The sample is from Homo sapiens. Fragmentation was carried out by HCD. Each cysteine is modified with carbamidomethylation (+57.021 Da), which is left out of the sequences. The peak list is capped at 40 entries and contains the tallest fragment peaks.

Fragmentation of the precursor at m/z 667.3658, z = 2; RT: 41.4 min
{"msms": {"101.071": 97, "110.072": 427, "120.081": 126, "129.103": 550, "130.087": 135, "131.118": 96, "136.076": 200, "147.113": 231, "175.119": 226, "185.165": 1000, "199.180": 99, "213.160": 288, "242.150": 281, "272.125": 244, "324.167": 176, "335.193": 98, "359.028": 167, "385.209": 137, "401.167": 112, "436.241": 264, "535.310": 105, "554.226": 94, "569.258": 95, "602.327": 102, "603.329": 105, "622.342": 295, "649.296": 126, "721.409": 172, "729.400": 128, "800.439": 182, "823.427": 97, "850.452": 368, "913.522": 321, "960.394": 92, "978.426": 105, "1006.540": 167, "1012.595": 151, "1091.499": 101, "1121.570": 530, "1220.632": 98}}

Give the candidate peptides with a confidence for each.
1. IVDGVEVSVTTSK (secure, 99%)

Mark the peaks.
{"185.165": "a2", "129.103": "y1-H2O", "1121.570": "y11", "850.452": "y8", "622.342": "y6", "213.160": "b2", "436.241": "y4", "272.125": "int VDG", "147.113": "y1", "721.409": "y7", "1006.540": "y10", "385.209": "b4", "130.087": "y1-NH3", "401.167": "int DGVE", "535.310": "y5", "1220.632": "y12", "335.193": "y3"}

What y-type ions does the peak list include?
y1, y3, y4, y5, y6, y7, y8, y10, y11 and y12.